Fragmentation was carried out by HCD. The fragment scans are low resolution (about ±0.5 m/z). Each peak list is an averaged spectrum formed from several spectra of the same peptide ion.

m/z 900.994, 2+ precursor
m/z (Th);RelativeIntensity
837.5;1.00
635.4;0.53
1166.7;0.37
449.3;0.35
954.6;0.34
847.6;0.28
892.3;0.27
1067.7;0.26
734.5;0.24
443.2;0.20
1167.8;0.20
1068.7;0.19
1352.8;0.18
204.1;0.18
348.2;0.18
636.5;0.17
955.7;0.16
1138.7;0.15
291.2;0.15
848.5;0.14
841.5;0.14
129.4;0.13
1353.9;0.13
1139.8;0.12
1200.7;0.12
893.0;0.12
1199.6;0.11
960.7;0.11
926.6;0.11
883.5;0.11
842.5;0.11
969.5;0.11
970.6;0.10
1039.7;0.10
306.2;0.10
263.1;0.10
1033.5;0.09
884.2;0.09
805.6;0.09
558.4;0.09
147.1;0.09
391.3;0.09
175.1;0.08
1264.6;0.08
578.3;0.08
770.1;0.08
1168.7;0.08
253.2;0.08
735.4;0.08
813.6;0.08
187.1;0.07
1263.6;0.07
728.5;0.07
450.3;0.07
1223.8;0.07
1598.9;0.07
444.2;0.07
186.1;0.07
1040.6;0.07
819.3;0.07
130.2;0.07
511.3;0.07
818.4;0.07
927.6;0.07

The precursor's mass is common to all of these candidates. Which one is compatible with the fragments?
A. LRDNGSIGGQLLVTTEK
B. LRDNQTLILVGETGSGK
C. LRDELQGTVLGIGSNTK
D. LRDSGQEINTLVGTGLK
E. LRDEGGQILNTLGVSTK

The answer is LRDNQTLILVGETGSGK, option B. Compare the matched b and y ions: 2 for A, 17 for B, 3 for C, 3 for D and 2 for E.

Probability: 99%
Ion assignments:
147.1  y(1)
186.1  y(2)-H2O
187.1  y(2)-NH3
204.1  y(2)
253.2  b(2)-NH3
291.2  y(3)
348.2  y(4)
449.3  y(5)
450.3  y(5) isotope
578.3  y(6)
635.4  y(7)
636.5  y(7) isotope
728.5  b(6)
734.5  y(8)
735.4  y(8) isotope
813.6  a(7)
841.5  b(7)
847.6  y(9)
848.5  y(9) isotope
892.3  precursor-H2O²⁺
926.6  a(8)
954.6  b(8)
955.7  b(8) isotope
960.7  y(10)
1039.7  a(9)
1067.7  b(9)
1068.7  b(9) isotope
1138.7  a(10)
1166.7  b(10)
1167.8  b(10) isotope
1223.8  b(11)
1352.8  b(12)
1353.9  b(12) isotope